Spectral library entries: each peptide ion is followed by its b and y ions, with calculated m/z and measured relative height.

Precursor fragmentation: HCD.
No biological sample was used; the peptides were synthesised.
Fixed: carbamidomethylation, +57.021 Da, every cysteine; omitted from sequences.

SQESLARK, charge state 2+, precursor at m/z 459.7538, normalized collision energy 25
147.113 5 y1
216.098 61 b2
303.214 3 y2
345.140 14 b3
352.208 4 y6^2
374.251 12 y3
386.701 2 b7^2
416.238 11 y7^2
432.173 3 b4
487.335 9 y4
545.257 1 b5
574.367 43 y5
703.410 100 y6
772.395 6 b7

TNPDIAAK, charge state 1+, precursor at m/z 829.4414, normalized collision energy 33
147.113 11 y1
216.098 68 b2
218.150 13 y2
289.187 44 y3
313.151 9 b3
402.271 39 y4
428.178 43 b4
541.262 16 b5
612.299 21 b6
614.351 100 y6
683.336 10 b7
728.394 6 y7

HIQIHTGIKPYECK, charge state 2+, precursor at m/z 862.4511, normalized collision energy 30
147.113 6 y1
251.150 82 b2
307.143 41 y2
379.209 35 b3
436.186 13 y3
492.293 42 b4
629.352 23 b5
696.302 100 y5
730.399 15 b6
737.380 22 y12^2
789.398 26 b13^2
793.922 29 y13^2
824.397 20 y6
900.505 30 b8
994.503 29 y8
1028.600 22 b9
1095.550 36 y9
1232.609 36 y10
1345.693 28 y11
1417.759 18 b12
1473.752 32 y12

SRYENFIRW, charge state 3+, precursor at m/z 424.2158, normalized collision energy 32
205.097 7 y1
244.140 26 b2
361.198 100 y2
399.182 3 b6^2
407.204 20 b3
474.282 81 y3
536.246 48 b4
621.351 33 y4
650.289 62 b5
735.394 7 y5
797.358 17 b6
910.442 4 b7

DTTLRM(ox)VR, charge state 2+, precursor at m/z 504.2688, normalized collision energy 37
175.119 100 y1
217.082 33 b2
274.187 17 y2
318.130 10 b3
421.223 7 y3
446.755 50 y7^2
587.315 17 b5
833.419 3 b7

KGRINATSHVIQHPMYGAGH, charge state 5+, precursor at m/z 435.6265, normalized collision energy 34
156.077 100 y1
213.098 32 y2
284.135 9 y3
322.514 3 b9^3
341.157 27 y4
366.660 27 y7^2
371.222 1 b7^2
393.232 2 b11^3
414.738 4 b8^2
435.190 7 y8^2
449.552 2 y12^3
481.604 3 b13^3
483.267 34 b9^2
504.220 52 y5
532.802 24 b10^2
555.761 4 y10^2
589.344 16 b11^2
605.295 4 y11^2
635.261 22 y6
653.373 14 b12^2
721.902 4 b13^2
732.313 21 y7
828.469 3 b8
869.372 2 y8
965.528 1 b9
1177.680 1 b11

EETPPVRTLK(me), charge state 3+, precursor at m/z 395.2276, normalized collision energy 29
161.128 8 y1
259.092 3 b2
266.184 1 y4^2
315.719 2 y5^2
364.245 86 y6^2
412.771 100 y7^2
463.295 24 y8^2
527.816 1 y9^2
630.430 3 y5
727.482 34 y6
824.535 3 y7

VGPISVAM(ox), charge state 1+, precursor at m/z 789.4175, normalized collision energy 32
166.053 52 y1
237.090 100 y2
254.150 34 b3
336.159 20 y3
367.234 27 b4
423.191 44 y4
454.266 33 b5
553.334 19 b6
624.372 9 b7
633.328 33 y6
690.349 8 y7

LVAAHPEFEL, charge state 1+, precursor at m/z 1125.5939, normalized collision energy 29
213.160 3 b2
284.197 8 b3
355.234 8 b4
408.213 6 y3
492.293 100 b5
589.346 3 b6
634.308 49 y5
718.388 15 b7
771.367 18 y6
842.404 8 y7
865.457 14 b8
913.441 10 y8

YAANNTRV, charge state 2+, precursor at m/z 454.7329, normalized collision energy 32
118.086 10 y1
235.108 30 b2
306.145 5 b3
375.235 4 y3
489.278 12 y4
603.321 32 y5
674.358 100 y6
745.395 53 y7

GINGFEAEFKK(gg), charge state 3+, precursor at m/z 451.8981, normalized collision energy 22
171.113 76 b2
261.156 19 y1
285.156 11 b3
342.177 4 b4
368.703 8 y5^2
389.251 18 y2
433.224 14 y6^2
506.759 32 y7^2
535.269 49 y8^2
536.319 52 y3
592.291 100 y9^2
665.362 53 y4
736.399 97 y5
865.441 77 y6
1012.510 11 y7
1069.531 3 y8

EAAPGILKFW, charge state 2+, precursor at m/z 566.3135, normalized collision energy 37
201.087 100 b2
205.097 41 y1
272.124 10 b3
352.166 54 y2
426.198 2 b5
430.755 91 y7^2
480.261 49 y3
539.282 2 b6
593.345 28 y4
706.429 7 y5
763.450 25 y6
860.503 20 y7
931.540 1 y8

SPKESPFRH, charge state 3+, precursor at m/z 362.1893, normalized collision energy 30
156.077 87 y1
157.097 69 b3^2
185.092 31 b2
278.653 84 y4^2
312.178 47 y2
313.187 16 b3
322.169 26 y5^2
442.230 55 b4
450.738 71 y7^2
459.246 97 y3
499.264 39 y8^2
529.262 44 b5
556.299 100 y4
626.314 11 b6
643.331 79 y5
772.374 73 y6
773.383 32 b7
900.469 13 y7

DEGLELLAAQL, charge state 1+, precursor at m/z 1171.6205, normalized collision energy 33
245.077 10 b2
260.160 14 y2
302.098 42 b3
331.198 9 y3
402.235 4 y4
415.182 34 b4
515.319 5 y5
544.225 75 b5
657.309 100 b6
770.393 46 b7
841.430 39 b8
912.467 18 b9
1040.526 6 b10